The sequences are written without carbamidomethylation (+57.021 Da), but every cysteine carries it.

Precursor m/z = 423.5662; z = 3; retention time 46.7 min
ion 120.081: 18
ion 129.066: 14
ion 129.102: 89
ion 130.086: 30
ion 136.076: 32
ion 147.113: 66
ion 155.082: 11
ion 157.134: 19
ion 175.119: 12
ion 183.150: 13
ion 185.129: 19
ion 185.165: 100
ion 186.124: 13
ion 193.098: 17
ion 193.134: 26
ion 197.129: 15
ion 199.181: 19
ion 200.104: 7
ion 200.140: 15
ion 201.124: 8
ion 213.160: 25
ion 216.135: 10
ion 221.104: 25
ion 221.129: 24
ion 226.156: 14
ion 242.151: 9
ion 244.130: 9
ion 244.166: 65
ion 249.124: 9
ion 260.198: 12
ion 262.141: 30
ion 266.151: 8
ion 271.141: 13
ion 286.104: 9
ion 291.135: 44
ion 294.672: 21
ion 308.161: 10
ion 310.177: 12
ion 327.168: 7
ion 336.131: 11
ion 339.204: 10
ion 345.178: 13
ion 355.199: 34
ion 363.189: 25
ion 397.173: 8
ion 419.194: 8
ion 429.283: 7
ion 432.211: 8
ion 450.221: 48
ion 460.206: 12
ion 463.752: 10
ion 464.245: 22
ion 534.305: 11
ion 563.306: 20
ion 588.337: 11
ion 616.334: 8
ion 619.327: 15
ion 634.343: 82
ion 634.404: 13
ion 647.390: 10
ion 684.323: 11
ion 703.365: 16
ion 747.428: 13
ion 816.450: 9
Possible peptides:
  NPLQLDSKEPK, 50%
  NPLQIDSKEPK, 50%
I/L variants: identical fragment masses.
Peak assignments for the leading candidate:
ion	m/z
y1-H2O+	129.102
y1+	147.113
y2+	244.166
y3-H2O+	355.199
y1-NH3+	130.086
y8-NH3++	464.245
y5++	294.672
y6+	703.365
y2-H2O+	226.156
int(SKE)	345.178
int(DSKE)	460.206
y5+	588.337
int(PLQ)	339.204
y8-H2O++	463.752
b3-NH3+	308.161
y4-H2O++	242.151
y7+	816.450
int(SKE-H2O)	327.168

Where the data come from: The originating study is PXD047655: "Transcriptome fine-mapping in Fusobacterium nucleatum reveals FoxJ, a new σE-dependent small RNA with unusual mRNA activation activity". The sample originates from Fusobacterium nucleatum subsp. nucleatum ATCC 23726. Sample details: strain: ATCC 23726; material: cells; genome: NZ_CP028109.1. The proteins were cleaved with trypsin. Instrument: Orbitrap Fusion; fragmentation: HCD.